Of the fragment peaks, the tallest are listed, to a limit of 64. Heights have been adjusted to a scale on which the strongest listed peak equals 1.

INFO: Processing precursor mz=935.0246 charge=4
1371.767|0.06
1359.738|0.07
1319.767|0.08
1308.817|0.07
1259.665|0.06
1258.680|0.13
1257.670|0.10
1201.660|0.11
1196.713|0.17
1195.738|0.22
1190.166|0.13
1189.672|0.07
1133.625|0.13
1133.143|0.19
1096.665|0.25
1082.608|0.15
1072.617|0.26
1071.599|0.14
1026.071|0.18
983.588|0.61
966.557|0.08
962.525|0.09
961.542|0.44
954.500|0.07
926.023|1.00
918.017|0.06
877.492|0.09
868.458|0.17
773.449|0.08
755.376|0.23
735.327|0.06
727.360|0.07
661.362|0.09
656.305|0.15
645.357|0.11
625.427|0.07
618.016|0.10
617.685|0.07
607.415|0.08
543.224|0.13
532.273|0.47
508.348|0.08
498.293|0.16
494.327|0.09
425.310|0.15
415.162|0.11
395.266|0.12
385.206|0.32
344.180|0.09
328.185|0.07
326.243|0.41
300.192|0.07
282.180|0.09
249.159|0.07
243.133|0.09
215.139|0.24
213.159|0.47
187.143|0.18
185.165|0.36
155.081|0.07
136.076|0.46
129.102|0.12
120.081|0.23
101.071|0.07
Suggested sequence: LVLVSITLENNYLTLEAPGMEQIVLPIKLPSSNK
P(correct): 99%
Modified residues: none | Monoisotopic mass: 3736.0736 Da | Cleavages seen: 17 of 33 | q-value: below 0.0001 | From protein: Mitochondrial amidoxime reducing component 2 (Mtarc2, Q922Q1) | Residues: 111-144
Assignments:
m/z 101.071: imm. Q
m/z 129.102: y1-H2O
m/z 136.076: imm. Y
m/z 155.081: internal PG
m/z 185.165: a2
m/z 187.143: internal IT-CO
m/z 213.159: b2
m/z 215.139: internal IT
m/z 243.133: internal LE
m/z 282.180: internal LVS-H2O
m/z 300.192: internal LVS
m/z 326.243: b3
m/z 344.180: internal TLE
m/z 385.206: internal LPSS
m/z 415.162: internal PGME
m/z 425.310: b4
m/z 494.327: b5-H2O
m/z 532.273: y5
m/z 543.224: internal PGMEQ
m/z 607.415: b6-H2O
m/z 617.685: y17^3
m/z 618.016: y17^3 M+1
m/z 625.427: b6
m/z 645.357: y6
m/z 656.305: internal PGMEQI
m/z 773.449: y7
m/z 877.492: y16^2
m/z 926.023: y17^2
m/z 961.542: y18^2
m/z 966.557: y9-NH3
m/z 983.588: y9
m/z 1026.071: y19^2
m/z 1082.608: y20^2
m/z 1096.665: y10
m/z 1189.672: y22^2
m/z 1190.166: y22^2 M+1
m/z 1195.738: y11
m/z 1308.817: y12
m/z 1359.738: b12

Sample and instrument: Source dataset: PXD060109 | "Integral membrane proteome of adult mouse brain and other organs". Taxon: Mus musculus. Recorded for this sample: genotype: wild type; material: spleen; extract: integral membrane fraction (carbonate-extracted); time: adult. enzyme=trypsin.